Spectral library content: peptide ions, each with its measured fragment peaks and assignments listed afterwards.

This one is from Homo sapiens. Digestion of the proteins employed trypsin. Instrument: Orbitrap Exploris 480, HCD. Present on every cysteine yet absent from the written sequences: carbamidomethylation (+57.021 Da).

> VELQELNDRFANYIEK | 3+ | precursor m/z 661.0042
120.081[8] "imm F"
129.102[10] "y1-H2O"
136.076[6] "imm Y"
147.113[13] "y1"
175.119[5]
185.165[8]
186.124[18]
201.087[4]
201.123[31] "a2"
201.129[3]
212.103[3]
214.119[6]
215.139[4]
227.176[5]
227.296[100]
227.302[7]
229.118[31] "b2"
239.114[6]
242.150[6] "internal LQ"
258.145[7] "y2-H2O"
276.156[7] "y2"
320.124[7]
342.203[5] "b3"
389.240[4] "y3"
405.213[4]
549.253[7]
561.830[6]
617.311[4]
623.640[4]
629.283[5]
633.645[8]
635.315[6] "y10++"
639.983[4]
651.875[4]
652.378[5]
654.978[11]
691.857[10] "y11++"
717.370[4]
747.355[4]
755.897[3]
756.376[13] "y12++"
772.719[8]
776.379[9]
809.731[3]
810.413[8]
811.897[9] "y13-NH3++"
820.408[21] "y13++"
839.917[3]
845.085[3]
859.923[4]
866.468[3]
872.420[4]
875.439[3]
875.945[4]
876.949[49] "y14++"
884.449[6] "y7"
889.461[6]
890.940[3]
896.487[6]
941.467[14]
996.349[3]
1071.487[3]
1094.567[4]
1175.650[4]
Confidence in the match: 0.99

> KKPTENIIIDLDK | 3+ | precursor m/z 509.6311
120.081[25]
129.102[21] "b2++"
130.050[4]
130.086[9] "y1-NH3"
136.076[21]
147.113[19] "y1"
171.113[8]
173.128[16]
183.149[5]
187.144[4]
199.181[4]
200.140[5]
201.123[5]
213.087[4]
215.139[5]
226.118[6]
227.175[5]
227.289[4]
227.296[100]
262.140[11] "y2"
289.138[4]
315.203[5]
332.668[4]
341.182[7] "b6-NH3++"
342.202[5] "internal IID"
351.195[4]
359.193[5]
375.225[7] "y3"
383.726[12]
392.240[19]
400.208[4]
406.237[10] "b7++"
409.214[15]
436.237[4]
440.268[4]
448.782[7]
457.229[7] "internal IDLD"
462.779[4] "b8++"
488.592[7]
490.252[20] "y4"
491.225[5]
500.767[5]
501.242[6]
525.303[14]
561.799[9]
579.316[4]
603.335[45] "y5"
617.324[5]
618.343[5]
622.294[4]
680.364[4]
681.356[7] "b6-NH3"
695.861[4]
698.383[16] "b6"
701.382[18]
716.419[39] "y6"
787.409[8]
794.442[9] "b7-NH3"
811.468[19] "b7"
818.424[13]
830.506[5]
866.115[4]
905.472[4]
1156.948[4]
Confidence in the match: 0.99